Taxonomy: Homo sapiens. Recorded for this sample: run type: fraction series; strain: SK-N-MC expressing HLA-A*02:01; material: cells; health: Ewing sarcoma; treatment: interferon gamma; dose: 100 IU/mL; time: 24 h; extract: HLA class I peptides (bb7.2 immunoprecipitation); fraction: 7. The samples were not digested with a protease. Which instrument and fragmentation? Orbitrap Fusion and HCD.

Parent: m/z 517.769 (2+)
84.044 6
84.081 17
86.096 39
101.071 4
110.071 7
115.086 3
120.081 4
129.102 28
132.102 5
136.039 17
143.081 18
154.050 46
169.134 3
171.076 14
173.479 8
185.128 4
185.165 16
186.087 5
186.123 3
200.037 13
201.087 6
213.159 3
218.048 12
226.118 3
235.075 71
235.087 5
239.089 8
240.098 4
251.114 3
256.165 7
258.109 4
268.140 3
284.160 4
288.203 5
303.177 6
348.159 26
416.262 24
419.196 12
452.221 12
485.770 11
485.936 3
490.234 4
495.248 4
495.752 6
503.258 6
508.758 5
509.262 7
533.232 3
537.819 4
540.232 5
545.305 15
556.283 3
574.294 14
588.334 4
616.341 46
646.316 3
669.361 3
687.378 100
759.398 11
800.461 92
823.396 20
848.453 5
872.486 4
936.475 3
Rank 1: SM(ox)IAAEQRL
Reliability: high
Chemical formula: C42H75N13O15S
Bond coverage: 7 of 8
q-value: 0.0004
Source protein: Transcription initiation factor TFIID subunit 1 (TAF1, P21675)
Organism: Homo sapiens
Observed mass: 1033.523 Da
Stretches of unproven order: S1-M2
Identified fragments: immonium E-H2O (84.044), immonium L/I (86.096), immonium Q (101.071), int. AA-CO (115.086), y1 (132.102), int. AA (143.081), b2-CH4SO (171.076), int. IA (185.128), int. AE (201.087), b2 (235.075), int. EQ-H2O (240.098), int. IAA (256.165), int. EQ (258.109), b3-CH4SO (284.160), y2 (288.203), b3 (348.159), y3 (416.262), b4 (419.196), b8 2+ (452.221), prec-CH4SO 2+ (485.770), b5 (490.234), prec-H2O 2+ (508.758), y4 (545.305), y5 (616.341), y6 (687.378), y7 (800.461)